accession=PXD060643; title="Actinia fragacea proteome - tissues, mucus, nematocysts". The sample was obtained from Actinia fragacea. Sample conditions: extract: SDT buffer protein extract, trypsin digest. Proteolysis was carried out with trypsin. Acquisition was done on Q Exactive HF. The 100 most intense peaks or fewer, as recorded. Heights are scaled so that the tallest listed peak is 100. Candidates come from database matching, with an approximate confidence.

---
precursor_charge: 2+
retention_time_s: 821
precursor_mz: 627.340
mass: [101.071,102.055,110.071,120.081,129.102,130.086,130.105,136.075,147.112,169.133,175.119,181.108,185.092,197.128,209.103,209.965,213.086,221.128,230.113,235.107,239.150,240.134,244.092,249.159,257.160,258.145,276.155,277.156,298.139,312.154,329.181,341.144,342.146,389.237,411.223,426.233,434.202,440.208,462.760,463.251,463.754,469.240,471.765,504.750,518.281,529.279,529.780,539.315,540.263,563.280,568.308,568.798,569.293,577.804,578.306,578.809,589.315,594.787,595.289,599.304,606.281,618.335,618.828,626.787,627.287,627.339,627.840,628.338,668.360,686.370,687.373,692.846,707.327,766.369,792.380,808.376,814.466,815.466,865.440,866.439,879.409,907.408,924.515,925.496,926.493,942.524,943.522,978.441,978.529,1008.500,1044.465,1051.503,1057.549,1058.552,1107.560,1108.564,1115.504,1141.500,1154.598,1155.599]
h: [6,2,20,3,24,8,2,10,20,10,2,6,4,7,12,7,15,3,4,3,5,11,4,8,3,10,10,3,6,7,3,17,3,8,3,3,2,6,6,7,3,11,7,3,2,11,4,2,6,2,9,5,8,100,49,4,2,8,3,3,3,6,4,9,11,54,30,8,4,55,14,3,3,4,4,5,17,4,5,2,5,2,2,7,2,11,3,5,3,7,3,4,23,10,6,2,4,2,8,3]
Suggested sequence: VPDQKPAEIEK
Assignment confidence: 99%
Intensity explained: 78%
Bonds covered: 10 of 10
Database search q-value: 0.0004
Protein: Cytosolic non-specific dipeptidase-like isoform X1 (LOC116307316, A0A6P8J1E9)
Residues: 347-357
Observed mass: 1252.665 Da
Peptide ends: one end was not made by the enzyme
Ion assignments: [(147.112, "y1"), (276.155, "y2"), (389.237, "y3"), (518.281, "y4"), (589.315, "y5"), (686.370, "y6"), (814.466, "y7"), (942.524, "y8"), (471.765, "y8++"), (1057.549, "y9"), (529.279, "y9++"), (1154.598, "y10"), (577.804, "y10++"), (197.128, "b2"), (312.154, "b3"), (440.208, "b4"), (568.308, "b5"), (865.440, "b8"), (978.529, "b9"), (1107.560, "b10"), (129.102, "y1-H2O"), (130.086, "y1-NH3"), (258.145, "y2-H2O"), (668.360, "y6-H2O"), (924.515, "y8-H2O"), (925.496, "y8-NH3"), (462.760, "y8-H2O++"), (463.251, "y8-NH3++"), (568.798, "y10-H2O++"), (569.293, "y10-NH3++"), (169.133, "a2"), (618.335, "parent-H2O++"), (618.828, "parent-NH3++"), (627.339, "parent++"), (185.092, "int PD-CO"), (213.086, "int PD"), (244.092, "int DQ"), (257.160, "int QK"), (298.139, "int PAE"), (341.144, "int PDQ"), (411.223, "int PAEI"), (426.233, "int KPAE"), (469.240, "int PDQK"), (540.263, "int PAEIE"), (101.071, "immonium Q"), (102.055, "immonium E"), (130.105, "y1-H2O iso1"), (277.156, "y2 iso1"), (342.146, "int PDQ iso1"), (463.754, "y8-NH3++ iso1"), (529.780, "y9++ iso1"), (578.306, "y10++ iso1"), (578.809, "y10++ iso2"), (627.840, "parent++ iso1"), (628.338, "parent++ iso2"), (687.373, "y6 iso1"), (815.466, "y7 iso1"), (866.439, "b8 iso1"), (926.493, "y8-NH3 iso1"), (943.522, "y8 iso1"), (1058.552, "y9 iso1"), (1108.564, "b10 iso1"), (1155.599, "y10 iso1")]